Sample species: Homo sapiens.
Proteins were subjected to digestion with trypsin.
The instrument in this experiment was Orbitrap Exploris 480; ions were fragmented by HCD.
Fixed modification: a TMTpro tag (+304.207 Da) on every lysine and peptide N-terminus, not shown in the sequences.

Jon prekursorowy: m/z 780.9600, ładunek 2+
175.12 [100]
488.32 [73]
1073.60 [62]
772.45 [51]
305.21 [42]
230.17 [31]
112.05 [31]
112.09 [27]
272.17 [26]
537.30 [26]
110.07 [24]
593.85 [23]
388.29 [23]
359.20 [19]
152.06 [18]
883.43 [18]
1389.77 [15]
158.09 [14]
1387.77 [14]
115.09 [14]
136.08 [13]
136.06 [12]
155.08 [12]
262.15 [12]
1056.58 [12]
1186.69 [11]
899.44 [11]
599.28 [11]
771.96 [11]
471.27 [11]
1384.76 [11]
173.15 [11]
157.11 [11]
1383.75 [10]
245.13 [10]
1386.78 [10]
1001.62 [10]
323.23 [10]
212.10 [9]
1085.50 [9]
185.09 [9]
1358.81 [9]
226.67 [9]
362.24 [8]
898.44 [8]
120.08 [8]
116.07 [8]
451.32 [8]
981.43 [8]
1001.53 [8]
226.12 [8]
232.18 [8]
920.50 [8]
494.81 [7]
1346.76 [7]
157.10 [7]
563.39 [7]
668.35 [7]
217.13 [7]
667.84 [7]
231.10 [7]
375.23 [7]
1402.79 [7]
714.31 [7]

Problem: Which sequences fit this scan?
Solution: VRQQAADLISR
Confidence: very high

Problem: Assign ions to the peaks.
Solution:
112.09	immonium R-NH3
157.11	y1-H2O+
158.09	y1-NH3+
175.12	y1+
245.13	y2-NH3+
262.15	y2+
305.21	intact tag
375.23	y3+
488.32	y4+
537.30	b7++
593.85	b8++
771.96	p-H2O++
772.45	p-NH3++
1001.53	y9+
1056.58	b7-NH3+
1073.60	b7+
1186.69	b8+

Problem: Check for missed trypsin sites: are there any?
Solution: Missed cleavage count: 1; located after R2.

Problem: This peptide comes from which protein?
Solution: Splicing factor 3B subunit 1 (SF3B1, O75533), residues 947 to 957.

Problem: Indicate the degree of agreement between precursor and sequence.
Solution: Referenced to the computed m/z of 780.9607, the error is -0.9 ppm.

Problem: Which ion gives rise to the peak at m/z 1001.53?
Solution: The annotation at m/z 1001.53 is y9+, which stands for the last 9 residues (QQAADLISR), charge 1+.